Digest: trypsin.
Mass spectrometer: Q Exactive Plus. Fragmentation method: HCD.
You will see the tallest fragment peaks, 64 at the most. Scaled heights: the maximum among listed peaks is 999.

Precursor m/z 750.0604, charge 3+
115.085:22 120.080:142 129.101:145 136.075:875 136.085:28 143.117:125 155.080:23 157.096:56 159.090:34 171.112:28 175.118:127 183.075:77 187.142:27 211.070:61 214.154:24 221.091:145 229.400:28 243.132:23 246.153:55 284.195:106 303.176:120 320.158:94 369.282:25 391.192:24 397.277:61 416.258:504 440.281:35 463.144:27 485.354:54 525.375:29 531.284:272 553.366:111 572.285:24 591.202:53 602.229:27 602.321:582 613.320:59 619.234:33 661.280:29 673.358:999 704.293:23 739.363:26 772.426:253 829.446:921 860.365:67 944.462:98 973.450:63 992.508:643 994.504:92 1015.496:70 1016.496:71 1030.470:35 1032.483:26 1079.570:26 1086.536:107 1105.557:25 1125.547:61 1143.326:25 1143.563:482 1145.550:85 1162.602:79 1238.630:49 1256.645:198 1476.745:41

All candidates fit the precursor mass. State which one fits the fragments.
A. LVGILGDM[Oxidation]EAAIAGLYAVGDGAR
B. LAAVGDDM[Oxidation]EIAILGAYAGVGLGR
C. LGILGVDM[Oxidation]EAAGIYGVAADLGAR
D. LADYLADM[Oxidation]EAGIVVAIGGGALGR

Option: C; peptide: LGILGVDM[Oxidation]EAAGIYGVAADLGAR.

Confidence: firm, 99%
Peak identities: int(GV-CO) at 129.101 | immonium Y at 136.075 | a2 at 143.117 | int(GV) at 157.096 | b2 at 171.112 | y1 at 175.118 | int(YG) at 221.091 | y2 at 246.153 | b3 at 284.195 | y3 at 303.176 | int(YGV) at 320.158 | a4 at 369.282 | int(GIYG) at 391.192 | b4 at 397.277 | y4 at 416.258 | int(DM[Oxidation]EA) at 463.144 | a6 at 525.375 | y5 at 531.284 | b6 at 553.366 | y6 at 602.321 | y7 at 673.358 | y8 at 772.426 | y9 at 829.446 | b9 at 944.462 | y10 at 992.508 | b10 at 1015.496 | b10 13C at 1016.496 | b12-CH4SO at 1079.570 | b11 at 1086.536 | b12-H2O at 1125.547 | b12 at 1143.563 | y12 at 1162.602 | b13-H2O at 1238.630 | b13 at 1256.645